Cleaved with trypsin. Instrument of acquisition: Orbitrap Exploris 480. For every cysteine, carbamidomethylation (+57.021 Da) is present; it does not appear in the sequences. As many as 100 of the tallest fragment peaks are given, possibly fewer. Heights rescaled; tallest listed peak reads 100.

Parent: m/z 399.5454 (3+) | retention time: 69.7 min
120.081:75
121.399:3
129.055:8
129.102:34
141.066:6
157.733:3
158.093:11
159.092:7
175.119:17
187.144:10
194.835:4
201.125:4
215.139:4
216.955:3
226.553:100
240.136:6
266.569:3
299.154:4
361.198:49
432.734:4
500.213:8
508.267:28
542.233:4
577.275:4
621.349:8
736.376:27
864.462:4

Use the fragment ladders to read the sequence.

The precursor, m/z 399.5454 with charge state 3+, has neutral mass 1195.614 Da.

We read the y series from the C-terminus, starting from water plus a proton (19.018):
y1 175.119: +156.101 = R
y2 361.198: +186.079 = W
y3 508.267: +147.069 = F
y4 621.349: +113.082 = L/I
y5 736.376: +115.027 = D
y6 864.462: +128.086 = K
Gap between the last y ion and the whole peptide (MH+): 332.16 = a gap (residues unknown)

Partial sequence: <gap 332.16>KDLFWR. L stands for leucine or isoleucine, which have the same mass.

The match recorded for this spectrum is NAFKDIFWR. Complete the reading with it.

332.16: NAF, 332.148 by calculation
Total: 1195.614 Da calculated, 1195.614 Da from the precursor.

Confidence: 0.99
Peak annotations:
y1	175.119
y2	361.198
y3	508.267
y4	621.349
y5	736.376
y6	864.462
y6^2	432.734
a2	158.093
imm F	120.081
imm W	159.092